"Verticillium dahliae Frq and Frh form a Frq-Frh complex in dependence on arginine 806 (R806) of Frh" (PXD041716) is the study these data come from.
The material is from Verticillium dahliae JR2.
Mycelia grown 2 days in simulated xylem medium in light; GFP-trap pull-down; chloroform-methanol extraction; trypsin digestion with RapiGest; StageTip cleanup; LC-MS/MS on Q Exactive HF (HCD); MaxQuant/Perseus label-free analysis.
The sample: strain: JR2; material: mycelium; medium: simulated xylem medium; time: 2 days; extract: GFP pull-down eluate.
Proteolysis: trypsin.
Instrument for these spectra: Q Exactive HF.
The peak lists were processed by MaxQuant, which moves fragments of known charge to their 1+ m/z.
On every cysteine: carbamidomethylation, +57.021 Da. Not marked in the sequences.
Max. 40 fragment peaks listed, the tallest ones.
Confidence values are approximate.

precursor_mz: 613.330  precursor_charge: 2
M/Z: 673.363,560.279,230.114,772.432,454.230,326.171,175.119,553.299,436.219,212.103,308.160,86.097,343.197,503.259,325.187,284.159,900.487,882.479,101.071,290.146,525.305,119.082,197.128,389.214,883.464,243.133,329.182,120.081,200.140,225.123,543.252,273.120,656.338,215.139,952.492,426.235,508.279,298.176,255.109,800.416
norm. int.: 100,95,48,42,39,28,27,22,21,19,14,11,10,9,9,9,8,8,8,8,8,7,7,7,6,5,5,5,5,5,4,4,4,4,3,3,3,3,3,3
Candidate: [Gln->pyro-Glu]-QITQVLGNVDR
Confidence: 0.99
Modified residues: cyclisation to pyroglutamate on the N-terminus
Elemental formula: C52H88N16O18
Calculated mass: 1224.6463 Da
Bonds covered: 9 of 10
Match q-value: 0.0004
Species: Verticillium dahliae
Marked peaks: 86.10 imm(L/I), 101.07 imm(Q), 175.12 y1, 197.13 a2, 212.10 TQ-H2O internal, 215.14 IT internal, 225.12 b2, 230.11 TQ internal, 273.12 y2-NH3, 290.15 y2, 298.18 a3, 308.16 b3-H2O, 325.19 ITQ-H2O internal, 326.17 b3, 329.18 TQV internal, 343.20 ITQ internal, 389.21 y3, 426.24 a4, 436.22 b4-H2O, 454.23 b4, 503.26 y4, 525.31 a5, 543.25 y5-NH3, 553.30 b5, 560.28 y5, 656.34 y6-NH3, 673.36 y6, 772.43 y7, 882.48 y8-H2O, 883.46 y8-NH3, 900.49 y8